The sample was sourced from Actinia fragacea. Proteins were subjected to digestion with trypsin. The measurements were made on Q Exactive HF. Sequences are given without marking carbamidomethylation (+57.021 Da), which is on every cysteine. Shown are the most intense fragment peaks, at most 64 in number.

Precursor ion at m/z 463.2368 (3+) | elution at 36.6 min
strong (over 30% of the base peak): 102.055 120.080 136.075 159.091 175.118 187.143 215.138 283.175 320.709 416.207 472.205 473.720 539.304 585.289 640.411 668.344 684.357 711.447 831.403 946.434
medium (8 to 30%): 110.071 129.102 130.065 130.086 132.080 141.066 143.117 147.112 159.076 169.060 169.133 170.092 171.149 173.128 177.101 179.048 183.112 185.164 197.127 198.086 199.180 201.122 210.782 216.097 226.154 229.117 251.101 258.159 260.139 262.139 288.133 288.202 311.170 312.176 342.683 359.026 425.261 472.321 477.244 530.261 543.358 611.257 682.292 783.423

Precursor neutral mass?
Multiplying (m/z − 1.00728) by 3 gives a neutral mass of 1386.689 Da.

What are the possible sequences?
GGTLIDYENHLR
P(correct): 99%

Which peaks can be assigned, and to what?
y(1) +R (175.118) | y(2) +L (288.202) | y(3) +H (425.261) | y(4) +N (539.304) | y(5) +E (668.344) | y(6) +Y (831.403) | y(6)(2+) (416.207) | y(7) +D (946.434) | y(7)(2+) (473.720) | y(8)(2+) +I (530.261) | b(3) +GGT (216.097) | b(3)-H2O (198.086) | b(4)-H2O (311.170) | E immonium (102.055) | H immonium (110.071) | Y immonium (136.075)

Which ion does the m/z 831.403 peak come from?
The identity of the m/z 831.403 peak is y(6): the last 6 residues (YENHLR), charge 1+.

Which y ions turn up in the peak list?
y1, y2, y3, y4, y5, y6, y7 and y8.

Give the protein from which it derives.
UTP--glucose-1-phosphate uridylyltransferase (LOC116294383, A0A6P8HYV3, Actinia tenebrosa), residues 283 to 294.